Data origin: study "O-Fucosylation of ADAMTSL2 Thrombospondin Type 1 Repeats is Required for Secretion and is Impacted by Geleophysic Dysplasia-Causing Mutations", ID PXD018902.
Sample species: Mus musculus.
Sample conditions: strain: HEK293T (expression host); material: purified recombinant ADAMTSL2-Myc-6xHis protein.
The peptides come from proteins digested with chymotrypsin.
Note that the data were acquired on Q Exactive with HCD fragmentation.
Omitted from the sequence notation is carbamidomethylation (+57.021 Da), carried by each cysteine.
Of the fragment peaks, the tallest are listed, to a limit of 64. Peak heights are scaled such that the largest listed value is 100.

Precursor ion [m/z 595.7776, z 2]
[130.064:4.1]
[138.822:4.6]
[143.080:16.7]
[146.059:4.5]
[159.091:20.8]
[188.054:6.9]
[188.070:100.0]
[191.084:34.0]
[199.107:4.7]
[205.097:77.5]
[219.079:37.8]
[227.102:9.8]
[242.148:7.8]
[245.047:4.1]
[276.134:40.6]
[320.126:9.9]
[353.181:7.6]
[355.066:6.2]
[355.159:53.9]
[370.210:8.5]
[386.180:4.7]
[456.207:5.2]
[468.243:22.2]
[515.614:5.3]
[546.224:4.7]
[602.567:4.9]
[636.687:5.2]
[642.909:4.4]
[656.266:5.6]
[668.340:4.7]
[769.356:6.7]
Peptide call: SMTPEQLQAW, 99%
Modified residues: none | Formula: C52H79N13O17S | Theoretical neutral mass: 1189.5438 Da | Error: -2.6 ppm | Bonds covered: 5 of 9 | Protein: Splicing factor 3B subunit 1 (Sf3b1, Q99NB9) | Protein positions: 377-386 | Protein's organism: Mus musculus | Observed mass: 1189.541 Da | Termini: one end was not made by the enzyme | Order not shown by the fragments: S1-M2, P4-E5, Q6-Q8
Labelled peaks: 159.091 -> imm. W; 191.084 -> a2; 199.107 -> int. TP; 205.097 -> y1; 219.079 -> b2; 227.102 -> int. PE; 242.148 -> int. QL; 276.134 -> y2; 320.126 -> b3; 355.159 -> int. PEQ; 370.210 -> int. QLQ; 386.180 -> y3-H2O; 456.207 -> int. TPEQ; 468.243 -> int. PEQL; 546.224 -> b5; 656.266 -> b6-H2O; 769.356 -> b7-H2O